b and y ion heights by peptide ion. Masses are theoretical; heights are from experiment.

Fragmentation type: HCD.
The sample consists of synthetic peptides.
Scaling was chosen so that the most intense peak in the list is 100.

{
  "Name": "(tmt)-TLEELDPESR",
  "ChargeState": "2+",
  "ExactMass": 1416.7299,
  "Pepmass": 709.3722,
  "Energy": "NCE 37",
  "mz_values": [175.12, 262.15, 331.22, 444.30, 488.25, 573.34, 702.39, 716.36, 815.47, 845.40, 930.50, 974.44, 1087.53, 1156.59],
  "intensity_values": [11, 38, 13, 7, 100, 13, 18, 1, 6, 2, 40, 2, 2, 1],
  "ann": ["y1", "y2", "b1", "b2", "y4", "b3", "b4", "y6", "b5", "y7", "b6", "y8", "y9", "b8"]
}

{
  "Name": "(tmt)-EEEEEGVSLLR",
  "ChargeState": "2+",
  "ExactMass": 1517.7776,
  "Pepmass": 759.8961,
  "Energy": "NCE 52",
  "mz_values": [175.12, 288.20, 359.21, 401.29, 488.26, 488.32, 617.30, 644.41, 746.34, 773.45, 875.38, 902.49, 932.40, 1031.47],
  "intensity_values": [100, 12, 49, 6, 43, 3, 40, 5, 36, 2, 18, 1, 23, 2],
  "ann": ["y1", "y2", "b1", "y3", "b2", "y4", "b3", "y6", "b4", "y7", "b5", "y8", "b6", "b7"]
}

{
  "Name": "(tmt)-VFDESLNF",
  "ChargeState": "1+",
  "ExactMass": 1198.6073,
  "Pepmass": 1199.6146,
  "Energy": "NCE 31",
  "mz_values": [280.13, 329.24, 476.31, 591.33, 720.38, 807.41, 920.49, 1034.54],
  "intensity_values": [2, 42, 21, 100, 57, 79, 39, 40],
  "ann": ["y2", "b1", "b2", "b3", "b4", "b5", "b6", "b7"]
}

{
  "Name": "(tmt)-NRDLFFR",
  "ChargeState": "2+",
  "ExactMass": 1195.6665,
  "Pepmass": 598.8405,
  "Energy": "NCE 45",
  "mz_values": [175.12, 322.19, 344.21, 364.72, 427.24, 438.25, 469.26, 500.31, 582.34, 615.34, 697.37, 728.43, 875.49],
  "intensity_values": [100, 14, 15, 5, 2, 5, 11, 10, 54, 16, 12, 5, 5],
  "ann": ["y1", "y2", "b1", "b4(2+)", "y6(2+)", "b5(2+)", "y3", "b2", "y4", "b3", "y5", "b4", "b5"]
}